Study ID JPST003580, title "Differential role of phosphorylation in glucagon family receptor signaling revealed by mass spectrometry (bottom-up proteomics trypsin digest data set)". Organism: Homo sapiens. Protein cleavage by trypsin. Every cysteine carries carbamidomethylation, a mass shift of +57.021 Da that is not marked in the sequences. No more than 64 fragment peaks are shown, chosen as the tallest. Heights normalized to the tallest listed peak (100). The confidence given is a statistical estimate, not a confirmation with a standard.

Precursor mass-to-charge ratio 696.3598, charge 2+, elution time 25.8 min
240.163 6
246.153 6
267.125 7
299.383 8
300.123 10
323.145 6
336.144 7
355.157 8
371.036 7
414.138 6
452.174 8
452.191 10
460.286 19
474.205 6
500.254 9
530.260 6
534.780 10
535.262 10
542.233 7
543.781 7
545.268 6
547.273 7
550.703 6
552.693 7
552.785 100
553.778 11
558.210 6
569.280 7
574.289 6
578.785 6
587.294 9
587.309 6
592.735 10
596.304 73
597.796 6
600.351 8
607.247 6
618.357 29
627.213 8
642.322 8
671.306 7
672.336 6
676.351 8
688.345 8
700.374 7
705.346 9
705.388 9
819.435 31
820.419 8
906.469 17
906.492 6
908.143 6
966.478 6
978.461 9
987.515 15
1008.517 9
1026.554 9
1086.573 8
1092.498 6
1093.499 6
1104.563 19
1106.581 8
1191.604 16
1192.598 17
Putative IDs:
#1 SISPTSNSSATIAR (prob. 99%)
Modified residues: none
Formula: C56H98N18O23
Monoisotopic mass: 1390.7052 Da
Error: -0.1 ppm
Explained intensity: 50%
Cleavages seen: 8 of 13
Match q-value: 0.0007
Organism: Homo sapiens
Peptide ends: one end was not made by the enzyme
Residues whose order the peaks leave open: S1-I2, P4-T5, S9-A10, T11-I12, A13-R14
Identified fragments: 246.153 -> y2; 460.286 -> y4; 543.781 -> y11-18(2+); 552.785 -> y11(2+); 587.294 -> y12-18(2+); 596.304 -> y12(2+); 600.351 -> y6-18; 618.357 -> y6; 705.388 -> y7; 819.435 -> y8; 906.469 -> y9; 1086.573 -> y11-18; 1104.563 -> y11; 1191.604 -> y12; 1192.598 -> y12 isotope